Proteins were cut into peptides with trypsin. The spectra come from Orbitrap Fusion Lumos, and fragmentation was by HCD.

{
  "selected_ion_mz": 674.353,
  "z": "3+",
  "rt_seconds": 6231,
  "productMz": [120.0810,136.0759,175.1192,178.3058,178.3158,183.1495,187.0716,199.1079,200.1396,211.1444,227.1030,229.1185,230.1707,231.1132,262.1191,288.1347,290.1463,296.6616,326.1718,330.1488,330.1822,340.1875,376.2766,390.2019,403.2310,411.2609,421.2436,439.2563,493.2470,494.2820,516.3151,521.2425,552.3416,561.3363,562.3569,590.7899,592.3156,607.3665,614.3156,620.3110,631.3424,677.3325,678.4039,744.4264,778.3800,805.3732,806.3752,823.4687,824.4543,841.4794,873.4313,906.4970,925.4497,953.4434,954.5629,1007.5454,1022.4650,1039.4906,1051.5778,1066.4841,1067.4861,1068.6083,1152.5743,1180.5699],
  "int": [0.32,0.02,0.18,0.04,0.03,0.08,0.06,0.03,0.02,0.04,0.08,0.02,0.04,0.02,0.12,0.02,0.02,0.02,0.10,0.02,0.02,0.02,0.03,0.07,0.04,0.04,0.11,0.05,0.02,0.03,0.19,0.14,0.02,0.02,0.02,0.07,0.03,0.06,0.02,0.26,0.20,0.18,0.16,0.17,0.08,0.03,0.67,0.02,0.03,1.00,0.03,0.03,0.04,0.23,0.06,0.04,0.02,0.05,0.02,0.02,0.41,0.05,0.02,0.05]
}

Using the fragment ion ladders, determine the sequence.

The neutral mass calculated from the precursor m/z 674.353 and charge 3+ is 2020.037 Da.

y series, C-terminal end first, starting from the mass of water plus a proton (19.018):
y1 175.1192: +156.1014 = R
y2 290.1463: +115.0271 = D
y3 403.2310: +113.0847 = L/I
y4 516.3151: +113.0841 = L/I
y5 631.3424: +115.0273 = D
y6 744.4264: +113.0840 = L/I
y7 841.4794: +97.0530 = P
y8 954.5629: +113.0835 = L/I
y9 1068.6083: +114.0454 = N
The last y ion falls 952.44 short of MH+, which corresponds to an open gap

From the N-terminus, the b series, with one proton (1.007) as its origin:
b1 390.2019: +389.1946 = C(+57.02) with the terminal +229.16
b2 521.2425: +131.0406 = M
b3 620.3110: +99.0685 = V
b4 677.3325: +57.0215 = G
b5 806.3752: +129.0427 = E
b6 953.4434: +147.0682 = F
b7 1067.4861: +114.0427 = N
b8 1180.5699: +113.0838 = L/I

The spectrum is assigned to (+229.16)-C(+57.02)MVGEFNLPLDIIDR, calculated mass 2020.032 Da. Telling L from I takes more than these masses.

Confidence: 0.99
Peaks accounted for: immonium F at 120.08 | y1 at 175.12 | int LP-28 at 183.15 | int GE at 187.07 | int LP at 211.14 | int LD at 229.12 | tag ion at 230.17 | int FN at 262.12 | y2 at 290.15 | int PLD at 326.17 | b1 at 390.20 | y3 at 403.23 | y7^2+ at 421.24 | int LPLD at 439.26 | a2 at 493.25 | y4 at 516.32 | b2 at 521.24 | int PLDII at 552.34 | a3 at 592.32 | y5-17 at 614.32 | b3 at 620.31 | y5 at 631.34 | b4 at 677.33 | y6 at 744.43 | a5 at 778.38 | b5 at 806.38 | y7-18 at 823.47 | y7-17 at 824.45 | y7 at 841.48 | a6 at 925.45 | b6 at 953.44 | y8 at 954.56 | a7 at 1039.49 | y9-17 at 1051.58 | b7 at 1067.49 | y9 at 1068.61 | a8 at 1152.57 | b8 at 1180.57